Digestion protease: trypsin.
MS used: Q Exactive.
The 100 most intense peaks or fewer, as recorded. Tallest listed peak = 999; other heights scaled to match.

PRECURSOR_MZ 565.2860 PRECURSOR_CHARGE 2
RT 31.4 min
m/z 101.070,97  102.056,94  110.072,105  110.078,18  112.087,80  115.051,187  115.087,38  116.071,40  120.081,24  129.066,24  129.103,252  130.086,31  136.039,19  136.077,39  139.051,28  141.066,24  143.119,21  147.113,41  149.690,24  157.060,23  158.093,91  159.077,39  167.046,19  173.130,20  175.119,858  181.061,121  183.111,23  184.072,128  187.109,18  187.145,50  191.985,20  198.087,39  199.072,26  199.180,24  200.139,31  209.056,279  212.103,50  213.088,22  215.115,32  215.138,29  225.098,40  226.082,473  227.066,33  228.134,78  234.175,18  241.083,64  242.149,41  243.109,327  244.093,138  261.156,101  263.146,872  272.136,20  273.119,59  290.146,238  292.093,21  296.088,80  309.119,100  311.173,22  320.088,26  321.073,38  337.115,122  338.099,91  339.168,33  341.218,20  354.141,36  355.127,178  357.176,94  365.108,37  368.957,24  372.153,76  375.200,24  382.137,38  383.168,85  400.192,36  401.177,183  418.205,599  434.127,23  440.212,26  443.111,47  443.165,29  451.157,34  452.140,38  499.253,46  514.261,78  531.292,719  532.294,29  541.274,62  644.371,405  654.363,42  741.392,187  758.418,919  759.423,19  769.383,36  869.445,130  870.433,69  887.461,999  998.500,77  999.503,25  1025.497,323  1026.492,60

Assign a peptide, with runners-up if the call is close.
1. NQENLLQDR - 0.99

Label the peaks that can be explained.
immonium Q at 101.070; immonium E at 102.056; immonium R-NH3 at 112.087; y1-NH3 at 158.093; y1 at 175.119; NL-CO internal at 200.139; a2 at 215.115; b2-H2O at 225.098; b2-NH3 at 226.082; NL internal at 228.134; LQ internal at 242.149; b2 at 243.109; EN internal at 244.093; y2-H2O at 272.136; y2-NH3 at 273.119; y2 at 290.146; ENL-H2O internal at 339.168; NLL internal at 341.218; b3-H2O at 354.141; b3-NH3 at 355.127; ENL internal at 357.176; b3 at 372.153; y3-H2O at 400.192; y3-NH3 at 401.177; y3 at 418.205; y8-H2O++ at 499.253; y4-NH3 at 514.261; y4 at 531.292; y4 isotope at 532.294; y5 at 644.371; y6-NH3 at 741.392; y6 at 758.418; y6 isotope at 759.423; y7-H2O at 869.445; y7-NH3 at 870.433; y7 at 887.461; y8-NH3 at 998.500; y8-NH3 isotope at 999.503

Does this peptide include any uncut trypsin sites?
No site was missed.

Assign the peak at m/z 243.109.
m/z 243.109 is due to b2, that is, the first 2 residues (NQ), charge 1+.

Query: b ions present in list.
b2 and b3.